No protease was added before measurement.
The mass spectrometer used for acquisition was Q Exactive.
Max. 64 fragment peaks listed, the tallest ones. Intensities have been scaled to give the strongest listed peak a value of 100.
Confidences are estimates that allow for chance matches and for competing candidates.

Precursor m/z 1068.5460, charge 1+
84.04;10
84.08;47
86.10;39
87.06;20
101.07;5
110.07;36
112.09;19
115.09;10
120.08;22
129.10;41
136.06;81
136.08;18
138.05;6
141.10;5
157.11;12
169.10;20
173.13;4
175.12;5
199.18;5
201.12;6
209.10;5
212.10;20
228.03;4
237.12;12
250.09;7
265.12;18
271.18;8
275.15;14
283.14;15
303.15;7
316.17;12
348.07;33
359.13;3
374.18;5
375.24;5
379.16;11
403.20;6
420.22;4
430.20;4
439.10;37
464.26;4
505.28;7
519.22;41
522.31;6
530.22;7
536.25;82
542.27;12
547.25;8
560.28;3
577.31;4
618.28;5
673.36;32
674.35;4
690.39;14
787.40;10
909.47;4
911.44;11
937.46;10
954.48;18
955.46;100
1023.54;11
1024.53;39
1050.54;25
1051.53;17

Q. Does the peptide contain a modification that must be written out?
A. No, nothing to report.

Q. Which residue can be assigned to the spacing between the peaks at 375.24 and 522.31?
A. The gap amounts to 147.07; the matching residue is phenylalanine (F) at residue mass 147.07.

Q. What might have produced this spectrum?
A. TYNPAFSRL
Est. probability: 99%

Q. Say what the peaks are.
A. 86.10 is Imm-L/I, 87.06 is Imm-N, 112.09 is Imm-R-NH3, 120.08 is Imm-F, 136.08 is Imm-Y, 237.12 is a2, 265.12 is b2, 283.14 is internal NPA, 316.17 is internal PAF, 375.24 is y3, 379.16 is b3, 403.20 is internal PAFS, 430.20 is internal NPAF, 505.28 is y4-NH3, 522.31 is y4, 530.22 is b5-NH3, 547.25 is b5, 673.36 is y6-NH3, 690.39 is y6, 787.40 is y7-NH3, 937.46 is b8, 1050.54 is prec-H2O, 1051.53 is prec-NH3

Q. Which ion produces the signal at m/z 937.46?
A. Assignment for m/z 937.46: b8, i.e. the first 8 residues (TYNPAFSR), charge 1+.